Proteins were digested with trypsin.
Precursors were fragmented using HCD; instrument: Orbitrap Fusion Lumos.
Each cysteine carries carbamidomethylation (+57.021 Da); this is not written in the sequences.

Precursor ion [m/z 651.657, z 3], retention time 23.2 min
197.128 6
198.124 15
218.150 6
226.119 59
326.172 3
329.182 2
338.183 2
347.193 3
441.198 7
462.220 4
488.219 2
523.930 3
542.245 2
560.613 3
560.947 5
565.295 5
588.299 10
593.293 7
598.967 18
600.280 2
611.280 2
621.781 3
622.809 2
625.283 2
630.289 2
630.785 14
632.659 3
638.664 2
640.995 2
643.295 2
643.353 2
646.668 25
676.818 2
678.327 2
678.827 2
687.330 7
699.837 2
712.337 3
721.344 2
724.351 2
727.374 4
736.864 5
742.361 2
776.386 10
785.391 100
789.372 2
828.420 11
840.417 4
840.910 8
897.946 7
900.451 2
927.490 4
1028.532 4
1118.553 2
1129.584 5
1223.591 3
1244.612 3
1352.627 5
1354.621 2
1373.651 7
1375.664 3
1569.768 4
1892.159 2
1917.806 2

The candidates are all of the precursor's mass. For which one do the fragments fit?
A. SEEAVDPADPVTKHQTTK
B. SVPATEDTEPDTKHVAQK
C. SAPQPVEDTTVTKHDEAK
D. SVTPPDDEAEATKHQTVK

SAPQPVEDTTVTKHDEAK, candidate C. Matched b and y ion counts: 0 for A, 0 for B, 17 for C and 0 for D.

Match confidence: 0.99
Annotated peaks:
197.128 → int. PV
198.124 → int. PQ-28
218.150 → y2
226.119 → int. PQ
326.172 → int. PVE
329.182 → y3-18
347.193 → y3
441.198 → int. PVED
462.220 → y4
542.245 → int. PVEDT
565.295 → y10^2+
598.967 → y16^3+
622.809 → y11^2+
643.295 → int. PVEDTT
678.327 → y12-18^2+
678.827 → y12-18^2+ M+1
687.330 → y12^2+
727.374 → y6
736.864 → y13^2+
776.386 → y14-18^2+
785.391 → y14^2+
828.420 → y7
840.417 → y15-18^2+
840.910 → y15-17^2+
897.946 → y16^2+
927.490 → y8
1028.532 → y9
1129.584 → y10
1244.612 → y11
1373.651 → y12
1569.768 → y14